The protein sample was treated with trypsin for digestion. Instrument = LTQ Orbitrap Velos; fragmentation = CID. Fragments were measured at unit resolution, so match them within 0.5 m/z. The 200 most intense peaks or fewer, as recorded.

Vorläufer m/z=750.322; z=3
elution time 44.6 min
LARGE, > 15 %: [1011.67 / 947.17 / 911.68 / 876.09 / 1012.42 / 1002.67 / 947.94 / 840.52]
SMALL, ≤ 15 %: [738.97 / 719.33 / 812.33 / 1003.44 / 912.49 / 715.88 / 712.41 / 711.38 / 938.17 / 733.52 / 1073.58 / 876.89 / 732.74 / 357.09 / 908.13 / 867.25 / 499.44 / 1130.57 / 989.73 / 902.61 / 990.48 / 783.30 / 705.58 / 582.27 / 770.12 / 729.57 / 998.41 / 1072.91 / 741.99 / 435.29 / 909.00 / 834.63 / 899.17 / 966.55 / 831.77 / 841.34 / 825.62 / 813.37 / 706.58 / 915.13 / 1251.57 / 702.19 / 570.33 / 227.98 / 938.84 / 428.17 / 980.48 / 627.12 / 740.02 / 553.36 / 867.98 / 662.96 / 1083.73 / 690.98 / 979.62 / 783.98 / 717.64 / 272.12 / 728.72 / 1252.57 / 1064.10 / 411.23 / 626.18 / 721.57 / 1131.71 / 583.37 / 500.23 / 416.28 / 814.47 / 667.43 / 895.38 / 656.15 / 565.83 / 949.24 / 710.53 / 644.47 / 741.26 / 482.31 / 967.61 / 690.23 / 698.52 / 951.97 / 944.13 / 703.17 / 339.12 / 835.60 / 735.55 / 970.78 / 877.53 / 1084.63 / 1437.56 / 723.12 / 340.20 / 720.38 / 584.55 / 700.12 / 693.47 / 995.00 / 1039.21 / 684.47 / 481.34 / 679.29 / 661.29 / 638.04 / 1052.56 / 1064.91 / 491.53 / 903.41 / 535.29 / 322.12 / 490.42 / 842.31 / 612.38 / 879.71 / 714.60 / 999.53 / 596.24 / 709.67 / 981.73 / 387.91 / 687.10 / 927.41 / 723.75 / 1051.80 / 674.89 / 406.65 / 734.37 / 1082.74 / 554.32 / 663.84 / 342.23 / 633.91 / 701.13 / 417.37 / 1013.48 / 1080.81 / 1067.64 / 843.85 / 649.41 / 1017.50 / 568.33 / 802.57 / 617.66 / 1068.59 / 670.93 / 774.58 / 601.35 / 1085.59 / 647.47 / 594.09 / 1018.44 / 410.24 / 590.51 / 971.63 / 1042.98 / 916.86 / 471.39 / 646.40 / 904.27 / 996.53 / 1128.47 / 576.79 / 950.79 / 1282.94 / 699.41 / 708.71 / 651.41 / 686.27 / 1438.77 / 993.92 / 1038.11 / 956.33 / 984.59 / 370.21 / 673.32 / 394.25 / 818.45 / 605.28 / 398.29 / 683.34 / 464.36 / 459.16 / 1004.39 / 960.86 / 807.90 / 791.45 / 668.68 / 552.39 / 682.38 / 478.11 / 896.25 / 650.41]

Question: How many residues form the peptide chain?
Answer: Length: 19 residues.

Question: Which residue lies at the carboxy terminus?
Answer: R = arginine.

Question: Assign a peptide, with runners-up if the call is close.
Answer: NLEAAANGEHDEWTEM(ox)YPR
Chance of being right: 99%

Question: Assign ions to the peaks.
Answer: y3 at 435.29; y4 at 582.27; y5 at 711.38; y6 at 812.33; y7 at 998.41; y12^2 at 783.30; y13^2 at 840.52; y14^2 at 876.09; y15^2 at 911.68; y16^2 at 947.17; y17^2 at 1011.67; y18^3 at 712.41; b2 at 227.98; b3 at 357.09; b4 at 428.17; b5 at 499.44; b6 at 570.33; b12 at 1251.57; b13^2 at 719.33; b14^2 at 770.12; b15^2 at 834.63; b16^2 at 908.13; y17-H2O^2 at 1002.67; b10-NH3 at 990.48; y4 M+1 at 583.37; y6 M+1 at 813.37; y7 M+1 at 999.53; b12 M+1 at 1252.57

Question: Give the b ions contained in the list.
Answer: b2, b3, b4, b5, b6, b12, b13, b14, b15 and b16.

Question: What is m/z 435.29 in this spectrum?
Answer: What appears at m/z 435.29 is y3, namely the last 3 residues (YPR), charge 1+.

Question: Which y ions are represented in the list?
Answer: y3, y4, y5, y6, y7, y12, y13, y14, y15, y16, y17 and y18.